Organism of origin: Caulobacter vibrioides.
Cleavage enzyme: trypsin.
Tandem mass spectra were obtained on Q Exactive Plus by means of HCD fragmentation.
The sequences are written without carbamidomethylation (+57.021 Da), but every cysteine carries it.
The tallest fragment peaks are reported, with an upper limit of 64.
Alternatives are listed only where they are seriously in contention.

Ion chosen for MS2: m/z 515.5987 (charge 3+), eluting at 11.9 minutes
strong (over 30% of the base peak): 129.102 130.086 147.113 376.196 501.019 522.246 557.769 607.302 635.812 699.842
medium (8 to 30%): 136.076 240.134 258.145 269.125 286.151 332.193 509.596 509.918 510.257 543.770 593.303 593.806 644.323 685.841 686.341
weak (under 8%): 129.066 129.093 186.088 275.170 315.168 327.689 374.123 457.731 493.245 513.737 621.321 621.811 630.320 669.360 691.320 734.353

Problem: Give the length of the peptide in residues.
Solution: 13 residues long.

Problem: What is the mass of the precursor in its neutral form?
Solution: The calculation (m/z − 1.00728) × 3 returns 1543.774 Da.

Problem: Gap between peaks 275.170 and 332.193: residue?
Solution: Spacing 57.023 -> glycine (G), residue mass 57.021.

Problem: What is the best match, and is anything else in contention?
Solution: ERPRPDYEAVGQK (99%)

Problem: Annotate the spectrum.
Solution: {"y1-H2O": 129.102, "b9^2": 557.769, "b11^2": 635.812, "y1-NH3": 130.086, "y1": 147.113, "b6^2": 376.196, "b12^2": 699.842, "b8^2": 522.246, "b10^2": 607.302, "b2-NH3": 269.125, "immonium Y": 136.076, "y2-NH3": 258.145, "precursor-NH3^3 iso1": 510.257, "precursor-NH3^3": 509.918, "precursor-H2O^3": 509.596, "b2": 286.151, "y3": 332.193, "y3-NH3": 315.168, "b7^2": 457.731, "y11-NH3^2": 621.811, "b6-NH3": 734.353, "y11-H2O^2": 621.321, "y2": 275.170, "b8-NH3^2": 513.737, "internal GQ": 186.088, "y11^2": 630.320}

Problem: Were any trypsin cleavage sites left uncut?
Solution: Zero.